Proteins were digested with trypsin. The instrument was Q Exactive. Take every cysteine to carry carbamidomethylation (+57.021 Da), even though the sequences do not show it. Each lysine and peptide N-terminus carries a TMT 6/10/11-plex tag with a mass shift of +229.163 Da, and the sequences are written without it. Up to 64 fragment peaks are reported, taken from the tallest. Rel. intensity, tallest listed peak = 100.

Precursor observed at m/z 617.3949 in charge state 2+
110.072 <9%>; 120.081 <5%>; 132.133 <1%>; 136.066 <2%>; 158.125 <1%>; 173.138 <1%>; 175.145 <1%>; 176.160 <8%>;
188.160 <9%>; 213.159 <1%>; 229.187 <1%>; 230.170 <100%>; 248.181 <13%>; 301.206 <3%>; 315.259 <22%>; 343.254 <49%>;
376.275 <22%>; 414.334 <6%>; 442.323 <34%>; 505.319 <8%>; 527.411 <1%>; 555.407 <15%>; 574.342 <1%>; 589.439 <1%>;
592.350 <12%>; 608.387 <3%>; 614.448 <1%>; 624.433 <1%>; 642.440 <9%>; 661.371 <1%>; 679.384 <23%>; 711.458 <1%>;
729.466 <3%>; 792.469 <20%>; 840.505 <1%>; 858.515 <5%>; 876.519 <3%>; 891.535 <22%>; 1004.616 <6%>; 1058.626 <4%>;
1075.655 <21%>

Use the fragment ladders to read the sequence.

The precursor m/z of 617.3949 at charge 2+ translates to a neutral mass of 1232.775 Da.

The y ladder begins at 19.018 (water plus a proton) and is read from the C-terminus:
y1 376.275: +357.257 = K(+229.16)
y2 505.319: +129.044 = E
y3 592.350: +87.031 = S
y4 679.384: +87.034 = S
y5 792.469: +113.085 = L/I
y6 891.535: +99.066 = V
Gap from the last y ion to MH+: 342.25 = L/I with the terminal +229.16

Take a proton (1.007) as the start and read the b series from the N-terminus:
b1 343.254: +342.247 = L/I with the terminal +229.16
b2 442.323: +99.069 = V
b3 555.407: +113.084 = L/I
b4 642.440: +87.033 = S
b5 729.466: +87.026 = S
b6 858.515: +129.049 = E
From the last b ion to the whole peptide (MH+ - H2O): 357.26 = K(+229.16)

The matched peptide is LVLSSEK, calculated mass 1232.775 Da. The ladders do not distinguish L from I.

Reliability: very high
Marked peaks: int(VL) 213.16, whole tag 230.17, a1 315.26, b1 343.25, y1 376.28, b2 442.32, y2 505.32, a3 527.41, b3 555.41, y3-H2O 574.34, y3 592.35, prec-H2O^2 608.39, a4 614.45, b4-H2O 624.43, b4 642.44, y4-H2O 661.37, y4 679.38, b5-H2O 711.46, b5 729.47, y5 792.47, b6-H2O 840.51, b6 858.52, y6 891.54